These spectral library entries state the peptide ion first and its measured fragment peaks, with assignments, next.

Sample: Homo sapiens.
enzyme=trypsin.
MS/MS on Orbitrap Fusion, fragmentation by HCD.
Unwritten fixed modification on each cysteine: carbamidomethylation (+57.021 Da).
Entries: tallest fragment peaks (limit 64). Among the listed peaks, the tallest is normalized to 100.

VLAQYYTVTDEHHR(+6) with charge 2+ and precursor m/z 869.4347
125.501:12, 142.619:13, 142.730:24, 142.779:16, 142.876:17, 142.917:14, 173.454:39, 176.317:14,
185.164:31 = a2, 189.951:14, 200.103:16 = AQ internal, 210.025:100, 212.762:15, 213.161:37 = b2, 265.458:16, 267.036:18,
397.313:16, 455.258:20 = y3, 490.501:16, 584.300:39 = y4, 591.815:17, 623.133:17, 673.339:16, 687.322:20,
800.377:48 = y6, 899.441:55 = y7, 1000.499:96 = y8, 1001.490:31, 1015.838:17, 1163.558:89 = y9, 1244.636:88, 1326.602:56,
1327.628:32
Probability: 0.99

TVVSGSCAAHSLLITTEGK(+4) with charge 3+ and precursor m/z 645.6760
128.107:4, 129.102:4, 133.127:4 = y1-H2O, 136.076:14, 159.092:3, 159.113:4 = VS-CO internal, 173.128:100 = a2, 187.108:5 = VS internal,
192.102:4, 201.123:45 = b2, 208.160:12 = y2, 210.025:7, 237.123:5, 272.172:6, 300.192:4 = b3, 305.184:4,
319.193:4 = y3-H2O, 337.201:4 = y3, 418.270:4, 435.259:19, 438.250:9 = y4, 516.189:3, 533.299:6, 534.203:4,
539.300:14 = y5, 587.351:3 = y11++, 590.331:3, 652.387:6 = y6, 671.257:3, 691.377:3, 702.882:5 = y13++, 746.398:4 = y14++,
765.477:7 = y7, 765.903:3 = y15-H2O++, 770.330:4, 774.901:16 = y15++, 778.404:3, 809.426:4 = y16-H2O++, 817.419:6, 818.419:38 = y16++,
849.938:3, 858.953:6 = y17-H2O++, 866.443:3, 866.946:7, 867.445:9, 867.952:46 = y17++, 878.559:4 = y8, 892.457:4,
893.446:3, 953.457:3, 963.493:6, 965.589:11 = y9, 970.463:4 = b10, 984.457:8, 1083.518:7, 1084.543:4,
1097.567:5, 1098.536:4, 1102.647:14 = y10, 1103.665:7, 1173.693:7 = y11, 1196.602:10, 1244.724:3 = y12, 1279.668:3
Probability: 0.99

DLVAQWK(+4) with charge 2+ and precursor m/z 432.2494
120.081:10, 133.127:3 = y1-H2O, 136.075:3, 138.091:2, 141.102:3, 143.118:3 = VA-CO internal, 151.137:5 = y1, 156.102:3,
159.092:12 = imm W, 171.112:3 = VA internal, 175.119:5, 178.054:2, 181.139:5, 183.076:3, 183.113:9, 192.012:2,
200.103:5 = AQ internal, 200.140:4, 201.123:100 = a2, 210.026:14, 216.112:2, 226.119:4, 229.118:16 = b2, 234.123:2,
235.120:2, 239.113:2, 244.166:4, 251.150:6, 282.180:2, 292.196:3, 299.172:12 = VAQ internal, 302.182:3,
309.156:8, 319.208:2 = y2-H2O, 320.190:3 = y2-NH3, 327.167:6, 336.210:3, 337.218:29 = y2, 371.190:3, 386.179:3 = AQW internal,
418.223:6, 422.245:2, 447.266:6 = y3-H2O, 448.251:12 = y3-NH3, 465.277:4 = y3, 476.257:2, 485.254:3 = VAQW internal, 489.257:13,
495.279:6, 515.258:4, 535.310:5, 536.313:31 = y4, 559.302:5, 577.310:4, 602.345:9, 603.339:9,
608.363:4, 628.304:4, 634.384:3, 635.382:33 = y5, 643.367:3, 644.379:3, 684.840:3, 749.364:4
Probability: 0.99